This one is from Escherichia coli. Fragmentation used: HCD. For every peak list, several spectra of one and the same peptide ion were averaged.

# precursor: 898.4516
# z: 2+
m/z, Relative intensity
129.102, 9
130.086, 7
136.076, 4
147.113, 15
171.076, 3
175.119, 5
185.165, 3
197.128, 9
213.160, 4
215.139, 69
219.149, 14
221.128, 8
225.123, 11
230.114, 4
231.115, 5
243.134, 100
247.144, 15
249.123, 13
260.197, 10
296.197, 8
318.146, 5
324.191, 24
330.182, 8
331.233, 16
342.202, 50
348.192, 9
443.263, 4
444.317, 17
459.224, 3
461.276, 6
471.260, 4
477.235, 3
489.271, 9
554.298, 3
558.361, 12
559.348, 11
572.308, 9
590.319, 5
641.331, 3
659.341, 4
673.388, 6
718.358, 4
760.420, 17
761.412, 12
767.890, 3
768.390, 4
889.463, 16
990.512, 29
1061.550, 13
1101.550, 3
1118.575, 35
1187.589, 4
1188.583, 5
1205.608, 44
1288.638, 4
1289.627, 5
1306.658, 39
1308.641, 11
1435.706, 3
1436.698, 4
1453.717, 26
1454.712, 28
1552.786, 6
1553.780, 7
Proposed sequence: EIVFTSGATESDN[Deamidated]LAIK
Confidence: near certain, 99%
Modifications: deamidation on N13; Share of listed intensity explained: 60%; Protein match: Cysteine desulfurase IscS (iscS, P0A6B7); Protein positions: 68-84; Organism: Escherichia coli; Order not fixed by the main ion series: E1-I2, S6-D12
Peak assignments: y1-H2O at 129.102, y1-NH3 at 130.086, y1 at 147.113, internal IV-CO at 185.165, internal IV at 213.160, a2 at 215.139, internal VF-CO at 219.149, internal FT-CO at 221.128, b2-H2O at 225.123, internal GAT at 230.114, internal FT-H2O at 231.115, b2 at 243.134, internal VF at 247.144, internal FT at 249.123, y2 at 260.197, b3-H2O at 324.191, internal VFT-H2O at 330.182, y3 at 331.233, b3 at 342.202, internal VFT at 348.192, y4 at 444.317, a4 at 461.276, b4-H2O at 471.260, b4 at 489.271, y5 at 559.348, b5-H2O at 572.308, b5 at 590.319, b6-H2O at 659.341, y15-H2O++ at 768.390, y11-H2O at 1101.550, y12-H2O at 1188.583, y13-H2O at 1289.627, y14-H2O at 1436.698, y14 at 1454.712, y15 at 1553.780